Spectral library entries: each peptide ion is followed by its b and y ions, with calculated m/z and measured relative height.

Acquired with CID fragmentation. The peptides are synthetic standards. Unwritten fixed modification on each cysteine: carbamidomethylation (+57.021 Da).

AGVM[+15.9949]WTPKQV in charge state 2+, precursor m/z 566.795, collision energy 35
471.29(100) [y4]
508.26(63) [b9(2+)]
662.30(55) [b6]
887.44(33) [b8]
758.42(27) [y6]
453.23(21) [y7(2+)]
375.17(16) [b4]
502.77(16) [y8(2+)]
759.35(16) [b7]
228.13(11) [b3]
905.45(11) [y7]
444.23(9) [b8(2+)]
1015.50(9) [b9]
374.24(8) [y3]
246.14(7) [y2]
531.28(7) [y9(2+)]
572.34(6) [y5]

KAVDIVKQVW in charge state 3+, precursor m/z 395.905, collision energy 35
491.31(100) [b9(2+)]
205.10(30) [y1]
527.32(13) [b5]
560.32(10) [y4]
313.70(8) [b6(2+)]
626.39(8) [b6]
386.74(6) [y6(2+)]
377.74(5) [b7(2+)]
330.20(4) [y5(2+)]
414.23(4) [b4]
441.77(2) [b8(2+)]
529.31(2) [y9(2+)]
659.39(2) [y5]
299.21(1) [b3]

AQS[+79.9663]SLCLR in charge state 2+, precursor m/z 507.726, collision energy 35
815.35(100) [y6]
448.23(63) [y3]
648.35(62) [y5]
200.10(52) [b2]
561.32(32) [y4]
288.20(23) [y2]
472.21(20) [y7(2+)]
367.10(18) [b3]
175.12(15) [y1]
567.22(5) [b5]
454.13(4) [b4]
408.18(3) [y6(2+)]
727.25(3) [b6]
840.33(3) [b7]
324.68(2) [y5(2+)]

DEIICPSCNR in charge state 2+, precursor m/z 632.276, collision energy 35
793.31(100) [y6]
358.16(51) [b3]
471.24(36) [b4]
906.39(33) [y7]
510.24(21) [y8(2+)]
245.08(18) [b2]
453.70(8) [y7(2+)]
397.16(4) [y6(2+)]
449.19(4) [y3]
1019.48(3) [y8]
289.16(2) [y2]
536.22(2) [y4]
815.36(2) [b7]
975.39(1) [b8]

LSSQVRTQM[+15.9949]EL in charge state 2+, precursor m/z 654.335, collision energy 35
793.39(100) [y6]
588.79(98) [b10(2+)]
637.29(65) [y5]
554.28(61) [y9(2+)]
1047.53(55) [b9]
671.38(51) [b6]
900.49(51) [b8]
515.28(47) [b5]
892.46(46) [y7]
408.18(32) [y3]
524.27(30) [b9(2+)]
536.24(30) [y4]
597.79(27) [y10(2+)]
1107.55(24) [y9]
261.14(22) [y2]
772.43(20) [b7]
1020.51(10) [y8]
416.21(8) [b4]
510.76(7) [y8(2+)]
201.12(4) [b2]
1194.58(4) [y10]
397.20(3) [y6(2+)]
1176.57(3) [b10]
450.75(2) [b8(2+)]

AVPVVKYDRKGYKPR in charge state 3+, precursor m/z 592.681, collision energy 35
803.46(100) [y13(2+)]
705.40(21) [y11(2+)]
452.78(16) [y7(2+)]
655.87(11) [y10(2+)]
754.94(5) [y12(2+)]

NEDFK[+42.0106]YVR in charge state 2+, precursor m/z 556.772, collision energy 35
869.45(100) [y6]
437.25(38) [y3]
244.09(32) [b2]
754.42(29) [y5]
607.36(27) [y4]
499.75(18) [y7(2+)]
676.29(18) [b5]
359.12(17) [b3]
506.19(17) [b4]
938.43(16) [b7]
175.12(13) [y1]
274.19(12) [y2]
839.36(9) [b6]
435.23(7) [y6(2+)]
469.72(7) [b7(2+)]
377.72(3) [y5(2+)]
998.49(2) [y7]

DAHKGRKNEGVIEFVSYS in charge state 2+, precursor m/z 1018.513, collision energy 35
965.99(100) [b17(2+)]
840.94(86) [b15(2+)]
961.00(66) [y17(2+)]
884.46(32) [b16(2+)]
791.41(30) [b14(2+)]
1000.50(24) [y9]
925.48(16) [y16(2+)]
1305.70(15) [b12]
1192.62(13) [b11]
1434.74(12) [b13]
1036.53(9) [b9]
1584.80(9) [y14]
793.44(8) [b7]
856.95(8) [y15(2+)]
717.88(7) [b13(2+)]
907.49(7) [b8]
653.35(5) [b12(2+)]
792.90(5) [y14(2+)]
943.48(5) [y8]
452.23(4) [b4]
665.35(4) [b6]
324.13(3) [b3]
844.41(3) [y7]
509.25(2) [b5]
596.81(2) [b11(2+)]
602.28(2) [y5]
731.32(2) [y6]
764.39(2) [y13(2+)]
1093.55(2) [b10]
1371.68(2) [y12]
1581.81(2) [b14]
1712.90(2) [y15]
1243.58(1) [y11]
1527.78(1) [y13]

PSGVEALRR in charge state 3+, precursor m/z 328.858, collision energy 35
444.30(100) [y3]
400.74(44) [y7(2+)]
258.17(19) [y4(2+)]
322.70(8) [y5(2+)]
185.09(6) [b2]
175.12(4) [y1]
405.73(3) [b8(2+)]
470.22(3) [b5]
372.23(2) [y6(2+)]

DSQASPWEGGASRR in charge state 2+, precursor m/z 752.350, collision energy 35
694.84(100) [y13(2+)]
603.33(7) [y6]
508.26(4) [y9(2+)]
587.29(3) [y11(2+)]
551.77(2) [y10(2+)]
586.25(2) [b6]
901.37(2) [b8]
1329.58(2) [b13]
1015.41(1) [b10]
1086.45(1) [b11]

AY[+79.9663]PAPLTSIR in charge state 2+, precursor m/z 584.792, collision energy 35
854.51(100) [y8]
315.07(50) [b2]
686.42(45) [y6]
483.16(27) [b4]
427.76(24) [y8(2+)]
343.71(5) [y6(2+)]
412.13(4) [b3]
549.27(4) [y9(2+)]
375.24(3) [y3]
476.28(3) [y4]
288.20(2) [y2]
693.30(2) [b6]
757.46(2) [y7]
794.35(1) [b7]